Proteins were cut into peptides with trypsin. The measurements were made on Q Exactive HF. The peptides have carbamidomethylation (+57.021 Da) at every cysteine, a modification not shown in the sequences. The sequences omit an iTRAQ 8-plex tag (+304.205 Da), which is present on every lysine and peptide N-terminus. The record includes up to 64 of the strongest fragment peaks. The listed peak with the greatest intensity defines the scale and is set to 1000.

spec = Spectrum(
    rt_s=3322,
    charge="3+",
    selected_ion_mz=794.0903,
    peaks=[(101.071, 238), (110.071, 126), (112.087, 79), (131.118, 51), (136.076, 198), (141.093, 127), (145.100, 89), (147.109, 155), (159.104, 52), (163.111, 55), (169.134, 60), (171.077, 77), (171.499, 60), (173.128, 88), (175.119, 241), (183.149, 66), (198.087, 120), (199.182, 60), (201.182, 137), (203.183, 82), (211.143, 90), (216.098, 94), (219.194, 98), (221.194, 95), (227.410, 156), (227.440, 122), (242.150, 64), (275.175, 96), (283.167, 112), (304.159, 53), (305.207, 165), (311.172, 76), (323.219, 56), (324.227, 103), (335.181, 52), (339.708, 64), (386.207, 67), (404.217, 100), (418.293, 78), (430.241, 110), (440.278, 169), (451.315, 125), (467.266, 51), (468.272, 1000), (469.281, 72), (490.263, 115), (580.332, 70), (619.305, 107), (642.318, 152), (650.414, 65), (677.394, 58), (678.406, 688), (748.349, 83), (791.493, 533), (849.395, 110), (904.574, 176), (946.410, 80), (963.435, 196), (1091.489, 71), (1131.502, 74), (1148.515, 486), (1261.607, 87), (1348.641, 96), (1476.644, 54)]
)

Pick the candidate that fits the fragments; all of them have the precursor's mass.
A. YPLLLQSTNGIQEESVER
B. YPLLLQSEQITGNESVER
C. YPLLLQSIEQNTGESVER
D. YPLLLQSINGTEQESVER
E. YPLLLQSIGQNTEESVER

Answer E: YPLLLQSIGQNTEESVER.

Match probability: 99%
Fragment matches: b(1)+ (468.27), b(3)+ (678.41), b(4)+ (791.49), y(10)+ (1148.52), y(1)+ (175.12), immonium Q (101.07), immonium Y (136.08), y(8)+ (963.44), b(5)+ (904.57), a(1)+ (440.28), int(QS-H2O) (198.09), y(4)+ (490.26), y(7)+ (849.40), y(5)+ (619.31), int(PLL) (324.23), y(12)+ (1348.64), int(QS) (216.10), int(PL) (211.14), y(11)+ (1261.61), y(6)+ (748.35), y(8)-NH3+ (946.41), immonium R-NH3 (112.09), y(10)-NH3+ (1131.50), y(9)+ (1091.49), y(3)-NH3+ (386.21), int(PL-CO) (183.15), a(3)+ (650.41), int(LQ) (242.15), y(2)+ (304.16)